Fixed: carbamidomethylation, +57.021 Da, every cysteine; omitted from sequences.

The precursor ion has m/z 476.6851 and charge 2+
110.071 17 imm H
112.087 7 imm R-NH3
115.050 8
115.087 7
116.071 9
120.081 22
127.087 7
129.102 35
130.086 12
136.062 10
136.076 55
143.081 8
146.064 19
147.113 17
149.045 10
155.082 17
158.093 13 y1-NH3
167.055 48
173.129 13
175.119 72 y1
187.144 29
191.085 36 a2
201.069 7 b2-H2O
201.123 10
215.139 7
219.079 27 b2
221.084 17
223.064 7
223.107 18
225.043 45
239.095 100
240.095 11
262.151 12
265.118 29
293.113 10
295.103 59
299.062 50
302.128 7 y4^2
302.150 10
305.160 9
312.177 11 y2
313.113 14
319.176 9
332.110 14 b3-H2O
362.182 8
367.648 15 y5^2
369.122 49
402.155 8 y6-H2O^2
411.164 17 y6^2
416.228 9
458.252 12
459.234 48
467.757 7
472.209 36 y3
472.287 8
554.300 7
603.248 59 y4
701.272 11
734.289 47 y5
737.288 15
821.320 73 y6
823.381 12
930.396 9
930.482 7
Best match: MSMMCHR, 0.99
Formula: C35H61N13O10S4; Calculated monoisotopic mass: 951.3547 Da; Precursor error: +1.0 ppm; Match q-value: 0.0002; From protein: DNA-directed RNA polymerase subunit (A0A0F7SQK4); Protein's organism: Phaffia rhodozyma; Observed mass: 951.356 Da; Residues whose order the peaks leave open: none

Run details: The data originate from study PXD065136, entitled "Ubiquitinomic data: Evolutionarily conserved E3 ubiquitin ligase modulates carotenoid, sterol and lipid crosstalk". Sample species: Phaffia rhodozyma. The sample: strain: CBS 6938; genotype: wild type; material: cells; time: 12 h culture; extract: K-ε-GG ubiquitin remnant peptide enrichment. Protease: trypsin. Acquired on Q Exactive HF-X with HCD.